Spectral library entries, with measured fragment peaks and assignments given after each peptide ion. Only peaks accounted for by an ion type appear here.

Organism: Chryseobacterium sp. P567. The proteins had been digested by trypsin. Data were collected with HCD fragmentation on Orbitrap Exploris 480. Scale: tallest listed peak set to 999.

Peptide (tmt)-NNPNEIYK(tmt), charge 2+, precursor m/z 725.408
    136.08 / 226 immonium Y
    230.17 / 999 whole tag
    341.15 / 90 internal-PNE
    344.21 / 387 b1
    376.28 / 407 y1
    430.26 / 211 a2
    458.26 / 561 b2
    539.34 / 377 y2
    652.43 / 237 y3
    669.35 / 94 b4
    716.90 / 678 precursor-NH3++
    770.40 / 88 a5
    781.46 / 122 y4
    798.39 / 330 b5
    895.51 / 100 y5
    911.47 / 187 b6
    992.56 / 636 y6
    1074.54 / 78 b7
    1106.60 / 165 y7
Certainty: confident

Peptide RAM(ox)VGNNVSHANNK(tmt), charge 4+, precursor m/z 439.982
    110.07 / 630 immonium H
    188.09 / 516 b3++
    228.15 / 323 b2
    230.17 / 386 whole tag
    311.18 / 131 b3-CH4SO
    375.18 / 999 b3
    376.28 / 190 y1
    380.18 / 75 b7++
    406.73 / 305 y5++
    441.73 / 99 y6-NH3++
    446.26 / 286 a4
    450.25 / 298 y6++
    474.25 / 174 b4
    490.32 / 186 y2
    531.27 / 157 b5
    548.29 / 123 y8-NH3++
    556.80 / 74 y8++
    581.32 / 166 b6-CH4SO
    604.36 / 456 y3
    613.82 / 69 y9++
    642.34 / 79 y10++
    645.31 / 131 b6
    675.40 / 564 y4
    759.36 / 77 b7
    812.45 / 91 y5
    899.48 / 95 y6
Certainty: confident

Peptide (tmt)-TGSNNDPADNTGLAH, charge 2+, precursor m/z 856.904
    110.07 / 426 immonium H
    156.08 / 999 y1
    209.10 / 109 y2-H2O
    227.11 / 374 y2
    230.17 / 101 whole tag
    284.12 / 101 internal-DPA
    331.22 / 60 b1
    388.24 / 65 b2
    397.22 / 67 y4
    398.17 / 46 internal-NDPA
    498.27 / 36 y5
    589.32 / 35 b4
    703.35 / 57 b5
    800.37 / 36 b6-H2O
    818.38 / 672 b6
    895.43 / 88 y9
    986.48 / 42 b8
    1101.50 / 104 b9
    1215.55 / 67 b10
Certainty: confident

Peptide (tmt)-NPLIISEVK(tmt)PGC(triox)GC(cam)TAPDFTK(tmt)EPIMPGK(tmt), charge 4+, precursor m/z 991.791
    211.14 / 110 internal-PL
    230.17 / 999 whole tag
    316.22 / 140 a1
    344.21 / 970 b1
    376.28 / 247 y1
    441.27 / 89 b2
    530.35 / 957 y3
    554.35 / 224 b3
    661.39 / 317 y4
    667.43 / 380 b4
    726.96 / 777 b9++
    780.52 / 194 b5
    803.47 / 351 y10++
    803.98 / 503 y10++ isotope
    867.55 / 84 b6
    871.53 / 737 y6
    909.51 / 178 y12++
    910.02 / 219 y12++ isotope
    987.53 / 116 precursor-NH3++++
    987.79 / 222 precursor-NH3++++ isotope
    988.04 / 339 precursor-NH3++++ 2nd isotope
    996.59 / 129 b7
    1000.58 / 109 y7
    1031.88 / 181 b22+++
    1032.21 / 570 b22+++ isotope
    1104.08 / 335 y16++
    1179.59 / 88 y17++
    1180.09 / 200 y17++ isotope
    1256.62 / 220 y19++
    1257.12 / 540 y19++ isotope
Certainty: probable